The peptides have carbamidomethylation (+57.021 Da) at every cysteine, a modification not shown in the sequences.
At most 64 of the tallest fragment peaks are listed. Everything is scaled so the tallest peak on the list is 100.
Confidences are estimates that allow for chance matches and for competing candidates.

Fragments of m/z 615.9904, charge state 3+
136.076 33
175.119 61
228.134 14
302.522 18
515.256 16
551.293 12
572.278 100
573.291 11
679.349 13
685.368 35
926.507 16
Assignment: IYADGVAMVQLLGPQDR
Probability correct: 90%
Modifications: none | Calculated monoisotopic mass: 1844.9455 Da | Error: +2.1 ppm | Explained intensity: 84% | From protein: PhoH-like protein (F6W70_09560, A0A4Y4B337) | Measured neutral mass: 1844.949 Da | Order not shown by the fragments: I1-V9, Q10-L11, P14-D16
Assignments: 572.278 (y5); 175.119 (y1); 685.368 (y6); 136.076 (immonium Y); 926.507 (y8); 515.256 (y4); 228.134 (internal-VQ)

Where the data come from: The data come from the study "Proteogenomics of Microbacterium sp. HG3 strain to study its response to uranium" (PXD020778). Organism of origin: Microbacterium sp. Protein cleavage by trypsin. Spectra from Q Exactive HF.